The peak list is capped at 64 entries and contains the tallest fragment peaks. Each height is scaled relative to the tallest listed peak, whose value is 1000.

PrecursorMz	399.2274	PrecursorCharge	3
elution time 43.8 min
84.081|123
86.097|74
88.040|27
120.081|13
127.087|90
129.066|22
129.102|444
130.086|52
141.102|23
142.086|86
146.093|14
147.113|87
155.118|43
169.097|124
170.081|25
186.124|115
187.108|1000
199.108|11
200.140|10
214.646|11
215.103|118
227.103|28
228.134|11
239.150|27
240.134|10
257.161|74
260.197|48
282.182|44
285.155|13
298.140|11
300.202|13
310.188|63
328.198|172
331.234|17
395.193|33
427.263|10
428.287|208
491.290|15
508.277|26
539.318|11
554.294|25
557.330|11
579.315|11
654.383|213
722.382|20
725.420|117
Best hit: DVAGKAPEPAIK [high, 99%]
PTMs: none; Calculated monoisotopic mass: 1194.6608 Da; Backbone bonds with an ion: 9 of 11; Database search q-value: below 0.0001; Protein match: Uncharacterized protein (LtaPh_2719700, A0A640KKQ5); Location: 717-728
Marked peaks:
84.08: imm K-NH3
86.10: imm L/I
88.04: a1+
129.07: int AG
129.10: y1-H2O+
130.09: y1-NH3+
141.10: int AP-CO
147.11: y1+
169.10: int AP
186.12: int GK
187.11: a2+
199.11: int PE-CO
200.14: int KA
214.65: y4++
215.10: b2+
227.10: int PE
228.13: int VAG
257.16: int AGK
260.20: y2+
282.18: int PAI
298.14: int APE
328.20: int AGKA
331.23: y3+
395.19: int APEP
427.26: y8++
428.29: y4+
491.29: y10++
508.28: int PEPAI
539.32: y5-H2O+
557.33: y5+
654.38: y6+
725.42: y7+

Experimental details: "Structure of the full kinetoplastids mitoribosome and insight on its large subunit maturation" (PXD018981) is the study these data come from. Species listed for the study: Leishmania tarentolae and Trypanosoma cruzi cruzi. Cleavage enzyme: trypsin. The measurements used Q Exactive as the mass spectrometer and HCD for fragmentation.